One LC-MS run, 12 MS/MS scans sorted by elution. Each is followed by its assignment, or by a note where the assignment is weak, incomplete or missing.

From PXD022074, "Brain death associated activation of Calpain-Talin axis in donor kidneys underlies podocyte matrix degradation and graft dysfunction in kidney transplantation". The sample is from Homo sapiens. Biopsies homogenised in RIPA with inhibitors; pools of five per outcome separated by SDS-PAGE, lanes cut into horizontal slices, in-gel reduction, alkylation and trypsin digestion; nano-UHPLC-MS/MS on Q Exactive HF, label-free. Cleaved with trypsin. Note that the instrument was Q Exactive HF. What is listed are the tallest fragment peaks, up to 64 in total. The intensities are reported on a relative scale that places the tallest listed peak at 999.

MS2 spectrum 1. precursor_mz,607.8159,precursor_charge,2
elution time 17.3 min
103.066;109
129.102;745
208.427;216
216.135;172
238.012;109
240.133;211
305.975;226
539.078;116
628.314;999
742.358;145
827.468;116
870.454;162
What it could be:
  SKEKNPGNQGR (0.90)
Modified residues: none
Bond coverage: 4 of 10
Neutral mass: 1213.617 Da
Labelled peaks: 628.314 [y(6)]; 742.358 [y(7)]; 870.454 [y(8)]; 216.135 [b(2)]

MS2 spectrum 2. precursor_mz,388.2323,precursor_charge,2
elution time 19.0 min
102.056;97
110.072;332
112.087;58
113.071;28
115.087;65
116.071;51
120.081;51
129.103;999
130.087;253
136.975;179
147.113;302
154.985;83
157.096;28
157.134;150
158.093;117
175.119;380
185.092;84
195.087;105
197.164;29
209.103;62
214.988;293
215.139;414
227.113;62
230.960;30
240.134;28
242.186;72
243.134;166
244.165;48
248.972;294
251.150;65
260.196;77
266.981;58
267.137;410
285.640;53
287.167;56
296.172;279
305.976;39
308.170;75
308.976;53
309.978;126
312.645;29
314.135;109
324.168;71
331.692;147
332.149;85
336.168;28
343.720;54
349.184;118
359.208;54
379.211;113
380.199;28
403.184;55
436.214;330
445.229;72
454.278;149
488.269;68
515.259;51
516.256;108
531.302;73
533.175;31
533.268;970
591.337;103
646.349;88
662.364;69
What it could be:
  LAHGHLK (0.99)
Modified residues: none
Bond coverage: 6 of 6
Neutral mass: 774.450 Da
Labelled peaks: 147.113 [y(1)]; 260.196 [y(2)]; 454.278 [y(4)]; 591.337 [y(5)]; 296.172 [y(5)++]; 331.692 [y(6)++]; 379.211 [b(4)]; 129.103 [y(1)-H2O]; 130.087 [y(1)-NH3]; 242.186 [y(2)-H2O]; 157.134 [a(2)]; 308.170 [GHL internal]; 332.149 [HGH internal]; 403.184 [AHGH internal]; 445.229 [HGHL internal]; 110.072 [imm(H)]

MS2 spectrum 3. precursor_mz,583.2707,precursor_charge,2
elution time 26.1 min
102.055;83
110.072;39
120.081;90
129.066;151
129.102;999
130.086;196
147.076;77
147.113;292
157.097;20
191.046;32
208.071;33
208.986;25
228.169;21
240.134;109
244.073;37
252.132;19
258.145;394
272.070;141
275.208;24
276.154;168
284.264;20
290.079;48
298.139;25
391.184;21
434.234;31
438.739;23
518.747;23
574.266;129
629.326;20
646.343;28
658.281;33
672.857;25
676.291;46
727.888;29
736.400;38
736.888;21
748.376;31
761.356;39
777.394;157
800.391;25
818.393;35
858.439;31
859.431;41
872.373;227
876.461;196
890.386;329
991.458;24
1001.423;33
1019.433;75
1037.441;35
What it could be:
  EC[Carbamidomethyl]VMRVDEK (0.99)
Modified residues: carbamidomethylation on C2
Bond coverage: 8 of 8
Neutral mass: 1164.527 Da
Labelled peaks: 147.113 [y(1)]; 276.154 [y(2)]; 391.184 [y(3)]; 646.343 [y(5)]; 777.394 [y(6)]; 876.461 [y(7)]; 438.739 [y(7)++]; 518.747 [y(8)++]; 290.079 [b(2)]; 676.291 [b(5)]; 890.386 [b(7)]; 1019.433 [b(8)]; 129.102 [y(1)-H2O]; 130.086 [y(1)-NH3]; 258.145 [y(2)-H2O]; 629.326 [y(5)-NH3]; 858.439 [y(7)-H2O]; 859.431 [y(7)-NH3]; 272.070 [b(2)-H2O]; 658.281 [b(5)-H2O]; 872.373 [b(7)-H2O]; 1001.423 [b(8)-H2O]; 102.055 [a(1)]; 574.266 [prec-H2O++]

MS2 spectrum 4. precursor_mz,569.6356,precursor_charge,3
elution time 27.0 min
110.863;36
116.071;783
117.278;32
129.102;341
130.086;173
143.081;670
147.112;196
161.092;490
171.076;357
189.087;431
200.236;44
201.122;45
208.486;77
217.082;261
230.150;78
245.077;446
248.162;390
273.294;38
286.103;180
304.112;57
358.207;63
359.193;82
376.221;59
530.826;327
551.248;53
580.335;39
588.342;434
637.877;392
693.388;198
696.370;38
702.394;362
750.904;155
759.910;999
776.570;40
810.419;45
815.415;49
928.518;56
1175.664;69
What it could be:
  STDEVDSKRLTVQTK (0.99)
Modified residues: none
Bond coverage: 9 of 14
Neutral mass: 1705.885 Da
Labelled peaks: 147.112 [y(1)]; 248.162 [y(2)]; 376.221 [y(3)]; 530.826 [y(9)++]; 1175.664 [y(10)]; 588.342 [y(10)++]; 637.877 [y(11)++]; 702.394 [y(12)++]; 759.910 [y(13)++]; 810.419 [y(14)++]; 189.087 [b(2)]; 304.112 [b(3)]; 129.102 [y(1)-H2O]; 130.086 [y(1)-NH3]; 230.150 [y(2)-H2O]; 116.071 [y(2)-NH3++]; 358.207 [y(3)-H2O]; 359.193 [y(3)-NH3]; 693.388 [y(12)-H2O++]; 750.904 [y(13)-H2O++]; 171.076 [b(2)-H2O]; 286.103 [b(3)-H2O]; 161.092 [a(2)]; 201.122 [TV internal]; 217.082 [TD internal]; 245.077 [DE internal]

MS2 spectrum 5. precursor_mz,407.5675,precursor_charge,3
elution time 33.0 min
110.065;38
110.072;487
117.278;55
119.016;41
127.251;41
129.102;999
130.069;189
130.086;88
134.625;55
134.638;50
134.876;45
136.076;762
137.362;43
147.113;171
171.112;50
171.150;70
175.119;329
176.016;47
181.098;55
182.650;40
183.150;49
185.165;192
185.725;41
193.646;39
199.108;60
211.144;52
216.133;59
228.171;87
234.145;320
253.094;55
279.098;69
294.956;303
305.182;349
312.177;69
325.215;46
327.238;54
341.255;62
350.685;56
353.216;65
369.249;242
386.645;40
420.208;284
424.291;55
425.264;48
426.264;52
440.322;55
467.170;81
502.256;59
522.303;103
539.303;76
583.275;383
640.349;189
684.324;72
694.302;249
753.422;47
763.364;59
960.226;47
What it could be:
  VKVLPTYDASK (0.99)
Modified residues: none
Bond coverage: 9 of 10
Neutral mass: 1219.681 Da
Labelled peaks: 147.113 [y(1)]; 234.145 [y(2)]; 305.182 [y(3)]; 420.208 [y(4)]; 583.275 [y(5)]; 684.324 [y(6)]; 228.171 [b(2)]; 327.238 [b(3)]; 440.322 [b(4)]; 129.102 [y(1)-H2O]; 130.086 [y(1)-NH3]; 216.133 [y(2)-H2O]; 763.364 [y(7)-H2O]; 211.144 [b(2)-NH3]; 341.255 [KVL internal]; 136.076 [imm(Y)]

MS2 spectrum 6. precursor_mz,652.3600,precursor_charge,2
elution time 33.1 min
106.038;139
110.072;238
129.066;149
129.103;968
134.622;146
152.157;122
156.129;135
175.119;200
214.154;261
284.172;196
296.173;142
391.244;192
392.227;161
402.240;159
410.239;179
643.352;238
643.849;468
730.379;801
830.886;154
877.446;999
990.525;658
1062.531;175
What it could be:
  QGKLFGAAEVQR (0.90)
Modified residues: none
Bond coverage: 5 of 11
Neutral mass: 1302.705 Da
Labelled peaks: 175.119 [y(1)]; 402.240 [y(3)]; 730.379 [y(7)]; 877.446 [y(8)]; 990.525 [y(9)]; 296.173 [b(3)-H2O]; 410.239 [b(4)-NH3]; 643.352 [prec-H2O++]; 643.849 [prec-NH3++]; 129.066 [GA internal]

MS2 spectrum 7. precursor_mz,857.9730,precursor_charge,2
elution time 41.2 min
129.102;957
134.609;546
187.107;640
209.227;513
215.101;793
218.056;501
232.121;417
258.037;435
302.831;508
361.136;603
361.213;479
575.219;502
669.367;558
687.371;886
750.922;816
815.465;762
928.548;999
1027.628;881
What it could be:
  DVSSADLVIKNQQGIK (0.90)
Modified residues: none
Bond coverage: 4 of 15
Neutral mass: 1713.931 Da
Labelled peaks: 687.371 [y(6)]; 815.465 [y(7)]; 928.548 [y(8)]; 750.922 [y(14)++]; 215.101 [b(2)]; 129.102 [y(1)-H2O]; 187.107 [a(2)]

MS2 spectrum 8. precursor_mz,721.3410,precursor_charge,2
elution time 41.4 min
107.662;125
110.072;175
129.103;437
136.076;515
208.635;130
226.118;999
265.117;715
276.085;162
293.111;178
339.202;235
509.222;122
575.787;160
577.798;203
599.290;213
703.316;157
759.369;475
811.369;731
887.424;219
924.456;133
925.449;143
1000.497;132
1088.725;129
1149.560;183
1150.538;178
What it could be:
  YEPQLPDHWEK (0.90)
Modified residues: none
Bond coverage: 4 of 10
Neutral mass: 1440.667 Da
Labelled peaks: 599.290 [y(4)]; 811.369 [y(6)]; 924.456 [y(7)]; 1149.560 [y(9)]; 293.111 [b(2)]; 129.103 [y(1)-H2O]; 265.117 [a(2)]; 226.118 [PQ internal]; 339.202 [PQL internal]; 110.072 [imm(H)]; 136.076 [imm(Y)]

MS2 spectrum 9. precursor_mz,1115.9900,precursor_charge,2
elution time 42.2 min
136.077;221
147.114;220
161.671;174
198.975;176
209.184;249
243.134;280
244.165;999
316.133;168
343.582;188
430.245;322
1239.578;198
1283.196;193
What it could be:
  IEYNDQNDGSC[Carbamidomethyl]DVKYWPK (0.90)
Modified residues: carbamidomethylation on C11
Bond coverage: 5 of 17
Neutral mass: 2229.965 Da
Labelled peaks: 147.114 [y(1)]; 244.165 [y(2)]; 430.245 [y(3)]; 1239.578 [y(10)]; 243.134 [b(2)]; 136.077 [imm(Y)]

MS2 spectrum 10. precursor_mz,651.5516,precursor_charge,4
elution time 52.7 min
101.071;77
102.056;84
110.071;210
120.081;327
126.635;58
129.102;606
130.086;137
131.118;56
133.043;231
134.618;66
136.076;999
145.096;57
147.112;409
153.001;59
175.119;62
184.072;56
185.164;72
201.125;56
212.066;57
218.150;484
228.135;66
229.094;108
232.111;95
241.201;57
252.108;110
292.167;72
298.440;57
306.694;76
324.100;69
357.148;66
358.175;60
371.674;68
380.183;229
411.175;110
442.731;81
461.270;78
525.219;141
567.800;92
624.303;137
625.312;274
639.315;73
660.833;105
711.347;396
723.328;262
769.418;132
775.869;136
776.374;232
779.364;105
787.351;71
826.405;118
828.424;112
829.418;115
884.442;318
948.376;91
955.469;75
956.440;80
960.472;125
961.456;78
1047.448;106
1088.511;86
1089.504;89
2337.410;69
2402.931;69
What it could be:
  SWHNVYC[Carbamidomethyl]VINNQEMGFYKDAK (0.90)
Modified residues: carbamidomethylation on C7
Bond coverage: 9 of 20
Neutral mass: 2602.177 Da
Labelled peaks: 147.112 [y(1)]; 218.150 [y(2)]; 461.270 [y(4)]; 828.424 [y(7)]; 1088.511 [y(9)]; 779.364 [y(13)++]; 411.175 [b(3)]; 525.219 [b(4)]; 787.351 [b(6)]; 129.102 [y(1)-H2O]; 130.086 [y(1)-NH3]; 201.125 [y(2)-NH3]; 357.148 [NNQ internal]; 101.071 [imm(Q)]; 102.056 [imm(E)]; 110.071 [imm(H)]; 120.081 [imm(F)]; 133.043 [imm(C(cam))]; 136.076 [imm(Y)]

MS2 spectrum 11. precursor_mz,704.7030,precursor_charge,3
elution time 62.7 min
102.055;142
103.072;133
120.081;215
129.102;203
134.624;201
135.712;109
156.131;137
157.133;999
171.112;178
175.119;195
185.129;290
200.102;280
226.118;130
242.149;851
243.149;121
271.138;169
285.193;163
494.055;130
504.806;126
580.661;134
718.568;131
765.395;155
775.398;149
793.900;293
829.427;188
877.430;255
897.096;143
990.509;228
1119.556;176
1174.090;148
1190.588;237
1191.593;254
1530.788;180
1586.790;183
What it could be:
  ALGAAAAGPELAELQEMWKR (0.99)
Modified residues: none
Bond coverage: 10 of 19
Neutral mass: 2111.087 Da
Labelled peaks: 175.119 [y(1)]; 877.430 [y(6)]; 990.509 [y(7)]; 1119.556 [y(8)]; 1190.588 [y(9)]; 765.395 [y(12)++]; 1586.790 [y(13)]; 793.900 [y(13)++]; 829.427 [y(14)++]; 185.129 [b(2)]; 242.149 [b(3)]; 157.133 [a(2)]; 171.112 [LG internal]; 200.102 [GAA internal]; 226.118 [AGP internal]; 271.138 [GAAA internal]; 102.055 [imm(E)]; 1191.593 [y(9) 13C]

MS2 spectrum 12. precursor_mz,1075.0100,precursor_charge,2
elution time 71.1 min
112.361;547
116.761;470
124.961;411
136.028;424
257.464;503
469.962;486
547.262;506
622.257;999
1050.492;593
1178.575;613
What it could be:
  ENEVLEAWKSLLDAC[Carbamidomethyl]ESR (0.60)
  something unlisted (0.40)
Neutral mass: 2148.005 Da
Labelled peaks: 622.257 [y(5)]; 1050.492 [y(9)]; 1178.575 [y(10)]